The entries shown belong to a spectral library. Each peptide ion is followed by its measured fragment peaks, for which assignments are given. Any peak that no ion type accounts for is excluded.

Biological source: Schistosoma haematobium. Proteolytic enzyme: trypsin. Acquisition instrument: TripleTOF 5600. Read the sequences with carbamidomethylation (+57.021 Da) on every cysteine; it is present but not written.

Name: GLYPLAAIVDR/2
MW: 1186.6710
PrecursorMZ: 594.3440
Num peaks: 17
86.096 7 L/I immonium
136.075 40 Y immonium
143.120 5 a2
175.119 12 y1
273.119 8 y2-NH3
282.181 9 PLA internal
334.173 4 b3
353.219 11 PLAA internal
372.193 6 y3-NH3
389.215 10 y3
502.292 12 y4
573.339 15 y5
644.380 41 y6
757.446 19 y7
837.477 3 y8-NH3
854.512 100 y8
1017.571 11 y9
Confidence: 99%

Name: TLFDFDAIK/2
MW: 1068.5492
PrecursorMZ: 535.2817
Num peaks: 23
120.081 13 F immonium
129.102 2 y1-H2O
147.111 2 y1
187.143 47 a2
215.139 20 b2
235.108 6 FD-CO internal
260.198 5 y2
263.102 10 FD internal
300.154 1 DAI internal
331.238 5 y3
334.137 6 FDA internal
362.208 2 b3
378.130 11 DFD internal
428.214 2 y7++
446.258 3 y4
449.167 12 DFDA internal
477.242 2 b4
525.201 4 FDFD internal
593.334 16 y5
691.337 2 y6-NH3
708.356 23 y6
838.402 2 y7-NH3
855.424 100 y7
Confidence: 99%

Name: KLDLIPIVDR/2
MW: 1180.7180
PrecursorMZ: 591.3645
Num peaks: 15
84.082 22 K-NH3 immonium
86.096 31 L/I immonium
175.119 22 y1
273.120 14 y2-NH3
290.150 12 y2
357.216 23 b3
453.270 15 b4-NH3
582.329 14 y5-NH3
599.355 97 y5
712.434 31 y6
825.518 42 y7
923.517 8 y8-NH3
940.549 75 y8
1053.624 25 y9
1181.730 100 precursor
Confidence: 99%

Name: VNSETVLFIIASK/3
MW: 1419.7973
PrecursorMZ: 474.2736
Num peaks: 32
120.080 44 F immonium
147.112 7 y1
201.124 5 y4-NH3++
214.118 10 b2
216.135 7 y2-H2O
217.083 5 SE internal
227.176 6 II internal
233.165 30 LF-CO internal
234.144 33 y2
261.159 35 LF internal
287.172 5 y3-H2O
301.152 8 b3
305.182 51 y3
374.245 15 LFI internal
418.267 88 y4
430.197 5 b4
432.172 6 NSET internal
513.235 53 b5-H2O
531.244 28 b5
531.352 100 y5
602.320 7 a6
612.301 29 b6-H2O
630.313 61 b6
678.420 18 y6
725.381 19 b7-H2O
743.398 12 b7
791.506 77 y7
873.448 6 b8-NH3
890.465 21 b8
890.580 5 y8
991.637 6 y9
1003.544 5 b9
Confidence: 99%

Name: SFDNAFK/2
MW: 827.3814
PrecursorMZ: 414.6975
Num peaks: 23
120.080 10 F immonium
129.102 2 y1-H2O
130.085 2 y1-NH3
147.111 5 y1
207.111 54 a2
230.079 9 DN internal
235.105 14 b2
276.170 2 y2-H2O
294.182 13 y2
301.113 12 DNA internal
333.157 2 NAF internal
350.136 3 b3
365.216 6 y3
406.191 2 precursor-NH3++
462.232 2 y4-NH3
479.263 12 y4
518.186 2 b5-NH3
535.205 2 b5
577.266 3 y5-NH3
594.293 100 y5
682.290 2 b6
741.358 15 y6
828.395 47 precursor
Confidence: 99%

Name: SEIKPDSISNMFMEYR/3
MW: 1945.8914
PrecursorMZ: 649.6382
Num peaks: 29
104.053 7 M immonium
120.081 9 F immonium
175.118 8 y1
189.085 7 a2
202.081 4 SN internal
217.079 16 b2
251.119 6 MF-CO internal
279.115 4 MF internal
300.117 5 PDS internal
321.156 7 y2-NH3
330.165 6 b3
338.181 26 y2
428.215 5 KPDS internal
467.224 20 y3
598.265 63 y4
739.358 7 b7-H2O
745.334 100 y5
757.375 30 b7
852.445 4 b8-H2O
870.456 16 b8
876.373 26 y6
939.479 6 b9-H2O
957.481 7 b9
990.424 14 y7
1053.510 6 b10-H2O
1060.421 15 y8-NH3
1071.537 22 b10
1077.454 14 y8
1202.575 5 b11
Confidence: 99%